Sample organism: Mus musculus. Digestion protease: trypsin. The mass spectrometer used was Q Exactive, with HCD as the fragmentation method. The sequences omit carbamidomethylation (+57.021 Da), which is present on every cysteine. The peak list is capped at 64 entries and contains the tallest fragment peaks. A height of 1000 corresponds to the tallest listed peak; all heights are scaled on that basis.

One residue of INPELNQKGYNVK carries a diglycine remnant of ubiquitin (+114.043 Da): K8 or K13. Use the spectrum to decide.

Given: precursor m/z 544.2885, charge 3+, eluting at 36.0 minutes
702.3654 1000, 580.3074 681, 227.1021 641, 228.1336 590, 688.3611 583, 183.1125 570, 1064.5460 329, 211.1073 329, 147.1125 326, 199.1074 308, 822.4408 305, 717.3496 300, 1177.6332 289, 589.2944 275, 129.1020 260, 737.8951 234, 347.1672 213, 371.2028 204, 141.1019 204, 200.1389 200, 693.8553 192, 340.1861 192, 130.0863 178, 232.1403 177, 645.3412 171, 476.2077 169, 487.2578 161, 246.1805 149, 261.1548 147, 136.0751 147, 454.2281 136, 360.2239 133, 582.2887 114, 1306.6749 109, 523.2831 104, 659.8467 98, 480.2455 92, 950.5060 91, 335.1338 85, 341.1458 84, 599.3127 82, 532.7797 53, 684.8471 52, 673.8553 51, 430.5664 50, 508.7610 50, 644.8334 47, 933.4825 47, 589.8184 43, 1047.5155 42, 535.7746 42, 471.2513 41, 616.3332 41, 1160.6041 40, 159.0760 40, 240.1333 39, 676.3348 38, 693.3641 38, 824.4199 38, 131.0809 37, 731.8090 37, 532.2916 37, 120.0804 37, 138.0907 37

Site assignment: K8 (INPELNQK[+114.0429]GYNVK). The evidence from y1 at 147.1125, y2 at 246.1805 and y5 at 580.3074 fits K8 and not K13.

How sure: very high
Fragment matches: 129.1020 is y1-H2O | 130.0863 is y1-NH3 | 136.0751 is immonium Y | 147.1125 is y1 | 199.1074 is int. PE-CO | 200.1389 is a2 | 211.1073 is b2-NH3 | 227.1021 is int. PE | 228.1336 is b2 | 246.1805 is y2 | 335.1338 is int. GYN | 340.1861 is int. PEL | 341.1458 is int. NPE | 360.2239 is y3 | 371.2028 is int. QK[+114.0429] | 454.2281 is b4 | 523.2831 is y4 | 532.7797 is y8++ | 580.3074 is y5 | 582.2887 is int. PELNQ | 644.8334 is y10-H2O++ | 693.3641 is y11-H2O++ | 693.8553 is y11-NH3++ | 702.3654 is y11++ | 822.4408 is y6 | 824.4199 is int. PELNQK[+114.0429] | 933.4825 is y7-NH3 | 950.5060 is y7 | 1047.5155 is y8-NH3 | 1064.5460 is y8 | 1160.6041 is y9-NH3 | 1177.6332 is y9 | 1306.6749 is y10